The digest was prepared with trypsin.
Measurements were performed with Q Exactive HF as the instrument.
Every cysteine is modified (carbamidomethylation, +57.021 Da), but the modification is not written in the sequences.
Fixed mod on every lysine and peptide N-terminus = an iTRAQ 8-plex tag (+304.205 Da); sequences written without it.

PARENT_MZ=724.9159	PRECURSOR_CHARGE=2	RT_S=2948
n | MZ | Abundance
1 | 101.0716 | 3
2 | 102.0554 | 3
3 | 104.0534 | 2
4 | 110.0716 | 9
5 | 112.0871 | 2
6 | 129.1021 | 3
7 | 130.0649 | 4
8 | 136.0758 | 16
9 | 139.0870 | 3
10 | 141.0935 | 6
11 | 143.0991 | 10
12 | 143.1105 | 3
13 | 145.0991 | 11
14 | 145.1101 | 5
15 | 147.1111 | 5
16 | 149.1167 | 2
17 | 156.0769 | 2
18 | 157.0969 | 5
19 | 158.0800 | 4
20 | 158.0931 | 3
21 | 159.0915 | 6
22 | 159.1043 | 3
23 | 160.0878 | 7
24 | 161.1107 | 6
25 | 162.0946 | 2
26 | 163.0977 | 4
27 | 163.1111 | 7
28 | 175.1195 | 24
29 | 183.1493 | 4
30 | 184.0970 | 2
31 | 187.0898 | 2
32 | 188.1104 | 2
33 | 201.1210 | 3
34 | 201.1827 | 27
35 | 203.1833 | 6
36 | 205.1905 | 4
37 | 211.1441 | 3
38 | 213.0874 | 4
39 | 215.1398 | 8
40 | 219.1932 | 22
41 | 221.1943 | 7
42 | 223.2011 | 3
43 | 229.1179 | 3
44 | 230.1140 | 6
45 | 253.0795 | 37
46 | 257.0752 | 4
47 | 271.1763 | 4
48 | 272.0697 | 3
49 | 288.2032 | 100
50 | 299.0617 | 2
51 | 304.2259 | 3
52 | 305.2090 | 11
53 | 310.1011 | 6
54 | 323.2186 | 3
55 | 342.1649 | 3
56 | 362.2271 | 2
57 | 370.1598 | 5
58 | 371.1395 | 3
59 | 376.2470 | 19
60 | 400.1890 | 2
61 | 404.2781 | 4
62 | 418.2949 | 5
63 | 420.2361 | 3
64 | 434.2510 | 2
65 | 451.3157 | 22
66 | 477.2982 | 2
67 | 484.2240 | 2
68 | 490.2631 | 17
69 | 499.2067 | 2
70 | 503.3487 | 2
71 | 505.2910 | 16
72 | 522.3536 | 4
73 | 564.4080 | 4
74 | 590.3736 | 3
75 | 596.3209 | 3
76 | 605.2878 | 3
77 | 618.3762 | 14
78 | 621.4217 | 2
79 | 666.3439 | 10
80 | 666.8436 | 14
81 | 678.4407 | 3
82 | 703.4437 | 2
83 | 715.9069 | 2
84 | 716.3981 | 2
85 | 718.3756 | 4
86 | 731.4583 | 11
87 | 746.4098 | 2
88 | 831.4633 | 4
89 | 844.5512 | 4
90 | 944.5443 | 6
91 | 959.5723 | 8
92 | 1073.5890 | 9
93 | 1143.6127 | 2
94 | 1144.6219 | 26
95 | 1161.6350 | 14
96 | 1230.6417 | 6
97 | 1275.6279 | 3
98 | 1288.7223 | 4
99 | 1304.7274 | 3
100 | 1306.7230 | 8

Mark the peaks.
175.12 [y1 +R] | 288.20 [y2 +I] | 490.26 [y4 +SD] | 605.29 [y5 +D] | 718.38 [y6 +L] | 831.46 [y7 +L] | 944.54 [y8 +L] | 1073.59 [y9 +E] | 376.25 [b1 +A] | 505.29 [b2 +E] | 618.38 [b3 +L] | 731.46 [b4 +L] | 844.55 [b5 +L] | 959.57 [b6 +D] | 1161.64 [b8 +SD] | 158.09 [y1-NH3] | 271.18 [y2-NH3] | 1143.61 [b8-H2O] | 477.30 [a2] | 590.37 [a3] | 715.91 [p-H2O^2+] | 716.40 [p-NH3^2+] | 102.06 [immonium E] | 112.09 [immonium R-NH3]

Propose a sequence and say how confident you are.
AELLLDSDIR (high)